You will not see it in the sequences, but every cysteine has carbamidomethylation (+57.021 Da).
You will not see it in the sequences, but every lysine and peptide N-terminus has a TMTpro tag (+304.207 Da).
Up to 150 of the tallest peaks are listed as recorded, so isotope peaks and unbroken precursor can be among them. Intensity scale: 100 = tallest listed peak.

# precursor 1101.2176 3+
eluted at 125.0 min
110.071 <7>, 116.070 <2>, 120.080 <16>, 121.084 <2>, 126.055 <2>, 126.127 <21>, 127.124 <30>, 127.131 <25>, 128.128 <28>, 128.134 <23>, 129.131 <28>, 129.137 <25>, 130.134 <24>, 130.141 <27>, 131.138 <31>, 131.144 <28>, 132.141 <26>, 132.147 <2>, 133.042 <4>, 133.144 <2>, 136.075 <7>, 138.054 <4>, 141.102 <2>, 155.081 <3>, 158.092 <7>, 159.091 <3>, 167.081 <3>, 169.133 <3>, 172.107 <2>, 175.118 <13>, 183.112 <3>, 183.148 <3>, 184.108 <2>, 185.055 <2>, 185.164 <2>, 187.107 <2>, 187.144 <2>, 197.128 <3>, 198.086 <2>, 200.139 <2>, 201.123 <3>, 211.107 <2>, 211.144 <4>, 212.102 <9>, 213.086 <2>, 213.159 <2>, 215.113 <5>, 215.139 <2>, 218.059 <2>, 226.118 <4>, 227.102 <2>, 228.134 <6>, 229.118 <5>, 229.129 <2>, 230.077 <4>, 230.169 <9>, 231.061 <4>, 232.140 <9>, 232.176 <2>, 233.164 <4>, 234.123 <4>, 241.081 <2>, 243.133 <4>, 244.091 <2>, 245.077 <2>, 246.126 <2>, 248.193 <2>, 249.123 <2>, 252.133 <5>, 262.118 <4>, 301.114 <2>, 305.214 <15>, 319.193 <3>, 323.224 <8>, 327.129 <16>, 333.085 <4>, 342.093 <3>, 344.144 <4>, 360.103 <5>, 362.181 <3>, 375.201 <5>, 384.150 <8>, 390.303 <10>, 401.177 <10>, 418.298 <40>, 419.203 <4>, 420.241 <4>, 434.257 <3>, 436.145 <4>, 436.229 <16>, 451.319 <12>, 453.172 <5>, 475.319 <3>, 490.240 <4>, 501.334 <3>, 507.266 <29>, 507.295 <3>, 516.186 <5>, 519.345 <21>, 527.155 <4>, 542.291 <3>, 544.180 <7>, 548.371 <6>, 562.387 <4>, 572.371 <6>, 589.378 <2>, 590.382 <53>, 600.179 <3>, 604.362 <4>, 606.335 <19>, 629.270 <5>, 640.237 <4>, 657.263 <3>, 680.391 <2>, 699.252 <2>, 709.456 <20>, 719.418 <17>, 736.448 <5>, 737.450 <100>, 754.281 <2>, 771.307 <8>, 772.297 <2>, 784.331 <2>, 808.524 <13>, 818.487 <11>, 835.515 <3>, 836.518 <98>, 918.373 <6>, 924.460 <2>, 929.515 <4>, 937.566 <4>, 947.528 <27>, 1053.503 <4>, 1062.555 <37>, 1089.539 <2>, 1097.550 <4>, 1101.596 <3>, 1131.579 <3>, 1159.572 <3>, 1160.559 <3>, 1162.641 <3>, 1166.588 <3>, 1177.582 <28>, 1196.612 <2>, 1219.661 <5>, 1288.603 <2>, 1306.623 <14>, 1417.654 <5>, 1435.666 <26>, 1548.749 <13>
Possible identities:
#1 ITAFVPNDGCLNFIEEN[+0.9840]DEVLVAGFGR: 99%
Theoretical neutral mass: 3300.6297 Da
Explained intensity: 83%
Bond coverage: 20 of 26
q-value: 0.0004
From protein: Small ribosomal subunit protein uS12 (Rps23, P62267)
Precursor neutral mass: 3300.631 Da
Order not fixed by the main ion series: P6-D8, C10-F13, G24-F25
Identified fragments: 120.080 imm F, 121.084 imm F iso1, 126.127 reporter, 127.124 reporter, 127.131 reporter, 128.128 reporter, 128.134 reporter, 129.131 reporter, 129.137 reporter, 130.134 reporter, 130.141 reporter, 131.138 reporter, 131.144 reporter, 132.141 reporter, 132.147 reporter, 133.042 imm C(cam), 133.144 reporter, 158.092 y1-NH3, 169.133 internal VP-CO, 175.118 y1, 184.108 internal PN-CO, 185.164 internal VL-CO, 197.128 internal VP, 200.139 internal LN-CO, 201.123 internal EV-CO, 211.107 internal EV-H2O, 212.102 internal PN, 213.159 internal VL, 215.113 y2-NH3, 215.139 internal IE-CO, 218.059 internal GC, 228.134 internal LN, 229.118 internal EV, 230.077 internal ND, 231.061 internal N[+0.9840]D, 232.140 y2, 234.123 internal NF-CO, 243.133 internal IE, 245.077 internal EN[+0.9840], 262.118 internal NF, 305.214 whole tag, 327.129 internal PND, 333.085 internal DGC, 342.093 internal EN[+0.9840]D-H2O, 344.144 internal DEV, 360.103 internal EN[+0.9840]D, 362.181 y3-NH3, 375.201 internal LNF, 384.150 internal PNDG, 390.303 a1, 418.298 b1, 419.203 y4-NH3, 436.229 y4, 490.240 y5-NH3, 501.334 b2-H2O, 507.266 y5, 519.345 b2, 544.180 internal PNDGC, 562.387 a3, 572.371 b3-H2O, 590.382 b3, 606.335 y6, 657.263 internal PNDGCL, 709.456 a4, 719.418 y7, 737.450 b4, 808.524 a5, 818.487 y8, 836.518 b5, 929.515 y9-H2O, 947.528 y9, 1062.555 y10, 1159.572 y11-H2O, 1160.559 y11-NH3, 1162.641 b8, 1177.582 y11, 1219.661 b9, 1288.603 y12-H2O, 1306.623 y12, 1417.654 y13-H2O, 1435.666 y13, 1548.749 y14

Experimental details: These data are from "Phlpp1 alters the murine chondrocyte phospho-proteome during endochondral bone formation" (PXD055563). The sample analysed here came from Mus musculus. Sample details: material: chondrocytes; extract: total protein (unenriched); fraction: 03. The proteins were cleaved with trypsin. Measurements were performed with Orbitrap Fusion Lumos as the instrument.